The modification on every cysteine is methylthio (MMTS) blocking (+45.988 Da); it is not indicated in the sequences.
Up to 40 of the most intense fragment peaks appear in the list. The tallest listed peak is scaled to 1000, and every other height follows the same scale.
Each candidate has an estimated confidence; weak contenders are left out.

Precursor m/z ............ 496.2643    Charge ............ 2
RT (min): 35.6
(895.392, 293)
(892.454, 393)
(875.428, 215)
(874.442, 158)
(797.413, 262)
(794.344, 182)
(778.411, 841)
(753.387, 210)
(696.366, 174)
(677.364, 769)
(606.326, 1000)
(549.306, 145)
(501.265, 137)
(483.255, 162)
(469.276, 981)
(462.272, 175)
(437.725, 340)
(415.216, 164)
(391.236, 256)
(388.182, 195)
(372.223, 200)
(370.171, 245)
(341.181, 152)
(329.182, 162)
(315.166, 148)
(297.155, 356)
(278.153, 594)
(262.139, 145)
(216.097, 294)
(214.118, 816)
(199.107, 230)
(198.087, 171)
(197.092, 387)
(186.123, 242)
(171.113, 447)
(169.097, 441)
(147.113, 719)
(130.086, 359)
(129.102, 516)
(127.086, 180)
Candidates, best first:
#1 VNTAGSAIMK [0.99]
Elemental formula: C41H74N12O14S; Mass error: -2.8 ppm; Order not fixed by the main ion series: none
Ion assignments:
mz,ion
147.113,y(1)
278.153,y(2)
391.236,y(3)
462.272,y(4)
549.306,y(5)
606.326,y(6)
677.364,y(7)
778.411,y(8)
892.454,y(9)
214.118,b(2)
315.166,b(3)
129.102,y(1)-H2O
130.086,y(1)-NH3
874.442,y(9)-H2O
875.428,y(9)-NH3
437.725,y(9)-H2O^2
197.092,b(2)-NH3
297.155,b(3)-H2O
696.366,b(8)-H2O
186.123,a(2)
198.087,NT-H2O internal
216.097,NT internal
329.182,GSAI internal

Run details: Sampled organism(s): Marchantia polymorpha. Digestion was done with trypsin. The peptide ions were fragmented by HCD; the mass spectrometer was Orbitrap Exploris 480.